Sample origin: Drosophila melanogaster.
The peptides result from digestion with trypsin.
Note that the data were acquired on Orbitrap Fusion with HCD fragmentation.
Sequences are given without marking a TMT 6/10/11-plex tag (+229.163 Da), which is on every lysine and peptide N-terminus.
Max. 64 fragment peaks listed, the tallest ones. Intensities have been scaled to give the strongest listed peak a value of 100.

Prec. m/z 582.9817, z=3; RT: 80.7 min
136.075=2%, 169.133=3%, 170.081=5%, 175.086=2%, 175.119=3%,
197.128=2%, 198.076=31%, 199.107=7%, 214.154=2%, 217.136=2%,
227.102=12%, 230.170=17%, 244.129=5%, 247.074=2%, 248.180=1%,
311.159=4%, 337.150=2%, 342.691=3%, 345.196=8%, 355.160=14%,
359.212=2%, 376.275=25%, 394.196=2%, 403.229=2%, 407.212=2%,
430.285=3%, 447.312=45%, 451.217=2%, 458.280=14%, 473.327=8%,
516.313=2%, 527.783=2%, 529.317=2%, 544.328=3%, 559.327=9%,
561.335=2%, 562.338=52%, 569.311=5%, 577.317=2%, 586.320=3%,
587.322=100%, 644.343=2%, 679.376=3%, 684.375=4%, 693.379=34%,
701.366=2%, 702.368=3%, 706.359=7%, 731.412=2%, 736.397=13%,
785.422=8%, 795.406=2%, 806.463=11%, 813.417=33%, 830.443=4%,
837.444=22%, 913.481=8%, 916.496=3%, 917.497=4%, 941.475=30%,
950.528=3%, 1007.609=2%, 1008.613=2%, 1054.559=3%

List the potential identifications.
#1 DLEPEQLMDAK (almost certain, 99%)

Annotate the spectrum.
587.322 -> b3; 562.338 -> y3; 447.312 -> y2; 693.379 -> y4; 813.417 -> b5; 941.475 -> b6; 376.275 -> y1; 230.170 -> whole tag; 355.160 -> internal-PEQ; 458.280 -> b2; 227.102 -> internal-EP; 806.463 -> y5; 559.327 -> a3; 345.196 -> b1; 785.422 -> a5; 913.481 -> a6; 199.107 -> internal-EP-CO; 569.311 -> b3-H2O; 684.375 -> b4; 917.497 -> y6-NH3; 1054.559 -> b7; 430.285 -> a2; 544.328 -> y3-H2O; 247.074 -> internal-MD; 795.406 -> b5-H2O; 337.150 -> internal-PEQ-H2O

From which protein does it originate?
LD30122p (Vap33, Q9W4N8), residues 112 to 122 (other genes whose proteins hold it: 1).

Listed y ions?
y1, y2, y3, y4 and y5.